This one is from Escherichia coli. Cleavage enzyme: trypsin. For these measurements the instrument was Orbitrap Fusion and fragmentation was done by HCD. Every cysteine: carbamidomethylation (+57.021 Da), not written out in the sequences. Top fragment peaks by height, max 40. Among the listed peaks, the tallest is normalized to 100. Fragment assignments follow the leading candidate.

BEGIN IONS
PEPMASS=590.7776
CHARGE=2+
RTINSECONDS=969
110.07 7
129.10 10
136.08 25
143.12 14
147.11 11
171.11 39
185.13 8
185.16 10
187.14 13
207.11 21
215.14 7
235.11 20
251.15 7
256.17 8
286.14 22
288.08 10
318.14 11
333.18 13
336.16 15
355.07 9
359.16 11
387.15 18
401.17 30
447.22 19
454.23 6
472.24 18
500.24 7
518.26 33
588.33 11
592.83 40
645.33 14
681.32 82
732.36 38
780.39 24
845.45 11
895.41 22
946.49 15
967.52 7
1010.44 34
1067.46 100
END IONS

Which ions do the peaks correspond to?
- y1, 147.11
- y3, 333.18
- y4, 447.22
- y5, 518.26
- y6, 681.32
- y7, 780.39
- y8, 895.41
- y9, 1010.44
- y10, 1067.46
- b2, 171.11
- b3, 286.14
- b4, 401.17
- b5, 500.24
- y1-H2O, 129.10
- a2, 143.12
- a5, 472.24
- int(GDD), 288.08
- int(GDDV), 387.15
- immonium Y, 136.08

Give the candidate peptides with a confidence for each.
IGDDVYANGEK
ID confidence: very high
Probably mixed in: YATLSGTNTPR (2+), giving b2 235.11, b3 336.16, y6 645.33, y7 732.36, y8 845.45, y9 946.49